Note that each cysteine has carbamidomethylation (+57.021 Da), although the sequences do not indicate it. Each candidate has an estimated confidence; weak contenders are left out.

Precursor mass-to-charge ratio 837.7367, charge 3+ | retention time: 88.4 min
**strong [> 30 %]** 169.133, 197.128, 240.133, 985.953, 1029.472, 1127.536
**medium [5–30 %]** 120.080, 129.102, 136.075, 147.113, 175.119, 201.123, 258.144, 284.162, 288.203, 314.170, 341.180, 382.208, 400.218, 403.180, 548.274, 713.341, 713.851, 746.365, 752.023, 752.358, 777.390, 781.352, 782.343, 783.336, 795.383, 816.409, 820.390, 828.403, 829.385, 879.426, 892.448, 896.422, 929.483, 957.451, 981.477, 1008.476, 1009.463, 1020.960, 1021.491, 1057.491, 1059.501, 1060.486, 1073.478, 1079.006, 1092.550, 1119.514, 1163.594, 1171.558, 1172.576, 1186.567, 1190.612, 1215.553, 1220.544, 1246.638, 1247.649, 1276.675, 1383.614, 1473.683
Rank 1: GSIPVSGPEFDRYGGNTSCIEIR
Estimated confidence: probable
Modified residues: only the fixed ones
Molecular formula: C107H167N31O37S
Precursor error: +0.9 ppm
Cleavages seen: 9 of 22
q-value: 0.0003
Order not shown by the fragments: G1-I3, P8-D11, R12-T17, S18-E21
What each peak is: y18(2+) (1029.472) | y20(2+) (1127.536) | PV-CO internal (169.133) | PV internal (197.128) | y17(2+) (985.953) | b3-H2O (240.133) | imm Y (136.075) | y16(2+) (957.451) | y20(3+) M+1 (752.358) | y19(2+) (1079.006) | PVS internal (284.162) | y1 (175.119) | y2 (288.203) | y20(3+) (752.023) | imm F (120.080) | b3 (258.144) | y18-NH3(2+) (1020.960) | y12(2+) (713.341) | PVSG internal (341.180) | y3-NH3 (400.218) | SI internal (201.123) | y6 (777.390)

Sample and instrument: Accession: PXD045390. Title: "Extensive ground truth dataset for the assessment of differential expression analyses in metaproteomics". The sample was digested using trypsin. Tandem mass spectra were obtained on Orbitrap Exploris 480 by means of HCD fragmentation.